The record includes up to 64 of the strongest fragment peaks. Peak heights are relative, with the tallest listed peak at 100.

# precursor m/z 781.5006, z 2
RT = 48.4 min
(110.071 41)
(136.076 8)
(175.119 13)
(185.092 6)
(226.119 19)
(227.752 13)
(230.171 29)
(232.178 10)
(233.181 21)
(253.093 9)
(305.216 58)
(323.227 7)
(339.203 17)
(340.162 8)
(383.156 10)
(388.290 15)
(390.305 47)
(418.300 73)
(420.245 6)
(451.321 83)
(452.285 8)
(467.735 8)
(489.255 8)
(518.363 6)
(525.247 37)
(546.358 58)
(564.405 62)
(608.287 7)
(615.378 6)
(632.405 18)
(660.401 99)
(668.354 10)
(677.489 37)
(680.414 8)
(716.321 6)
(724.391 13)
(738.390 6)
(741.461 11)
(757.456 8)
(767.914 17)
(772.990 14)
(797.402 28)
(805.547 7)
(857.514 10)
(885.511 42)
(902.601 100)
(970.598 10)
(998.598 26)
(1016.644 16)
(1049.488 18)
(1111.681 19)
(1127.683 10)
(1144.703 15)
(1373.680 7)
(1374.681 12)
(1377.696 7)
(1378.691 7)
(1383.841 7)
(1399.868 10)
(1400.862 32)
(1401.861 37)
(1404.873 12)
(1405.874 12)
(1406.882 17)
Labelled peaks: y1 at 451.321 | y2 at 564.405 | y3 at 677.489 | y4 at 805.547 | y5 at 902.601 | y6 at 1016.644 | y7 at 1144.703 | b1 at 418.300 | b2 at 546.358 | b3 at 660.401 | b4 at 757.456 | b5 at 885.511 | b6 at 998.598 | b7 at 1111.681 | y7-NH3 at 1127.683 | a1 at 390.305 | a2 at 518.363 | a3 at 632.405 | a5 at 857.514 | a6 at 970.598 | p-NH3^2 at 772.990 | internal PQ at 226.119 | internal PQI at 339.203 | internal QNP at 340.162 | internal PQIL at 452.285 | cleaved tag at 305.216
Rank 1: (+304.21)-IQNPQILK(+304.21)
Conf.: 99%
Modified residues: a TMTpro tag on the N-terminus and a TMTpro tag on K8
Formula: C59[13C]14H126N14[15N]4O18
Theoretical neutral mass: 1560.9849 Da
Error: +1.1 ppm
Matched intensity: 62%
Cleavages seen: 7 of 7
Organism: Homo sapiens
Stretches of unproven order: none

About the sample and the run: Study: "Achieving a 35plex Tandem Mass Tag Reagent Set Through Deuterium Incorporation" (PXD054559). The specimen is from Homo sapiens. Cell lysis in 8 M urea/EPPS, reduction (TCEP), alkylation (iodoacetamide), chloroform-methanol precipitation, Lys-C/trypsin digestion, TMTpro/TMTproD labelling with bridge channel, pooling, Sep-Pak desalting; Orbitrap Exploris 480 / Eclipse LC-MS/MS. Sample conditions: material: cells. Peptides were generated by digestion with trypsin. For these spectra the fragmentation method was HCD.